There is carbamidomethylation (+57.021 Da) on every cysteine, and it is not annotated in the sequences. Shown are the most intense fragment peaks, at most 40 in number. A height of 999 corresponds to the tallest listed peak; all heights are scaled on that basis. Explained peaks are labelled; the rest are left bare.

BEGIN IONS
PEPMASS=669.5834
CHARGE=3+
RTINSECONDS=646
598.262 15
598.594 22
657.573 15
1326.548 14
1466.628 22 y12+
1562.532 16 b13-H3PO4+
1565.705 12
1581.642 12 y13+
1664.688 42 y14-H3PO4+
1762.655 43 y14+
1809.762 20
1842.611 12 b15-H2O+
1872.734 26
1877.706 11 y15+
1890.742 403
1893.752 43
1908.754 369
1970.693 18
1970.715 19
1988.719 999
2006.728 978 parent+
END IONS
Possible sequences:
1. EDT(+79.97)DHEEKAS(+79.97)NEDVTK (confidence 55%)
2. EDT(+79.97)DHEEKASNEDVT(+79.97)K (confidence 15%)
3. EDTDHEEKAS(+79.97)NEDVT(+79.97)K (confidence 15%)
These differ only in where the modification sits.
Source protein: PC4 and SFRS1-interacting protein (PSIP1, O75475) | Protein's organism: Homo sapiens | Precursor neutral mass: 2005.728 Da

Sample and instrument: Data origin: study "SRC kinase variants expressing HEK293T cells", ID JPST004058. Sample organism: Homo sapiens. Sample details: strain: HEK293T; material: cell lysate; extract: TiO2 phosphopeptide enrichment. Digestion protease: trypsin.